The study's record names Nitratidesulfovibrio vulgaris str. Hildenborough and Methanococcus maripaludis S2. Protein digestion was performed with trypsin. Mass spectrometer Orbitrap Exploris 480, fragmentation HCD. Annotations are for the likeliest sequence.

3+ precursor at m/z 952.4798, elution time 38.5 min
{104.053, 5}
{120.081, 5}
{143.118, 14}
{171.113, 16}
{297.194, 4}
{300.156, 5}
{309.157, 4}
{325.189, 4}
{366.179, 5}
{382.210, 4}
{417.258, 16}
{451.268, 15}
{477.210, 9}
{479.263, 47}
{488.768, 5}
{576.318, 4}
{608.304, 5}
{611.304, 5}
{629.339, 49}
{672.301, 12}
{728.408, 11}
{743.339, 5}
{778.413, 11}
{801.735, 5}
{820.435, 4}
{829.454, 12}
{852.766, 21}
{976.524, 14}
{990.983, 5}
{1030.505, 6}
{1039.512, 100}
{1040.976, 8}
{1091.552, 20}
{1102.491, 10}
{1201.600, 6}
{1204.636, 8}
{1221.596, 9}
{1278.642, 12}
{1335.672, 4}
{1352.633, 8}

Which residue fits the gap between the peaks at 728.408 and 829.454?
The step is 101.046; threonine (T) has residue mass 101.048 and matches it.

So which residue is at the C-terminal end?
K, lysine.

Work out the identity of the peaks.
- y3, 417.258
- y5, 629.339
- y6, 728.408
- y7, 829.454
- y8, 976.524
- y8^2, 488.768
- y9, 1091.552
- y10, 1204.636
- y11, 1335.672
- y17^2, 990.983
- y18^2, 1039.512
- y22^2, 1201.600
- y24^2, 1278.642
- b2, 171.113
- b3, 300.156
- b7, 608.304
- b9, 778.413
- y18-H2O^2, 1030.505
- y23-NH3^2, 1221.596
- a2, 143.118
- internal-PGPG, 309.157
- internal-PGGL, 325.189
- internal-PGPGG, 366.179
- internal-PGPGGL, 479.263
- internal-PPFTND, 672.301
- Imm-M, 104.053
- Imm-F, 120.081

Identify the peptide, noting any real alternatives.
AVEPGPGGLPPFTNDAMIDFTVPDNRK
How sure: 0.99